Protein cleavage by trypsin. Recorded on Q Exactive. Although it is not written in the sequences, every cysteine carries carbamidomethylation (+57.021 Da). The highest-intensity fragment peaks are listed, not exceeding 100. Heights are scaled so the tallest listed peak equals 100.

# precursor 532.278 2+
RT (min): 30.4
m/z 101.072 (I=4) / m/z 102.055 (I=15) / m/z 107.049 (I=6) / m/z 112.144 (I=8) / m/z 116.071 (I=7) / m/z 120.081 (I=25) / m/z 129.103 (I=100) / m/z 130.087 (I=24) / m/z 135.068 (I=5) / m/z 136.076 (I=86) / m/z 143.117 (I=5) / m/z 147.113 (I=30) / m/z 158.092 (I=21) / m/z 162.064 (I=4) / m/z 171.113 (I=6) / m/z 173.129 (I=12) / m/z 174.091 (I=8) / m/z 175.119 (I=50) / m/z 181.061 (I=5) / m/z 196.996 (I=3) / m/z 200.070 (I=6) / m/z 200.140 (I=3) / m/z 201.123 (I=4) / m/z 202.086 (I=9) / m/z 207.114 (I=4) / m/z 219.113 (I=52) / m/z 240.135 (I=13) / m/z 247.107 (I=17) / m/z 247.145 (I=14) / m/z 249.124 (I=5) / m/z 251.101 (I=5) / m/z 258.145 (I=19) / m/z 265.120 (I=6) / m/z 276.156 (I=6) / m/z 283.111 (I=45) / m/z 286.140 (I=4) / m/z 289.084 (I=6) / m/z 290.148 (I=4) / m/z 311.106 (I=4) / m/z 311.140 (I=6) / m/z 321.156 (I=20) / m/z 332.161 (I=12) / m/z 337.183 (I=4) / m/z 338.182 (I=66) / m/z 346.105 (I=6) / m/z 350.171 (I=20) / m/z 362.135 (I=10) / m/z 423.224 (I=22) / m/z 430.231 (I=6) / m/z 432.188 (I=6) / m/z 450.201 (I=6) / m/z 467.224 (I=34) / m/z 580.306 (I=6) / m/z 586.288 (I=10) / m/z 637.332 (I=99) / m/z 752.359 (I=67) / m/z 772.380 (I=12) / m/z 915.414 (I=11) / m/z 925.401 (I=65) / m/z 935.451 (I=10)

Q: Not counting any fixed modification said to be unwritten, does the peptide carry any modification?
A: The answer is no.

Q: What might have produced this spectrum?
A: KYSVYFEK, near certain, 99%

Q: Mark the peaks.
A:
- 102.055: imm(E)
- 120.081: imm(F)
- 129.103: y(1)-H2O
- 130.087: y(1)-NH3
- 136.076: imm(Y)
- 147.113: y(1)
- 258.145: y(2)-H2O
- 276.156: y(2)
- 332.161: internal YSV-H2O
- 350.171: internal YSV
- 423.224: y(3)
- 586.288: y(4)
- 935.451: y(7)
Probable co-eluting peptide: M(ox)YDGIEYR, charge 2, m/z 531.73; its peaks: y(1) 175.119, b(2) 311.106, y(2) 338.182, y(3) 467.224, y(4) 580.306, y(5) 637.332, y(6) 752.359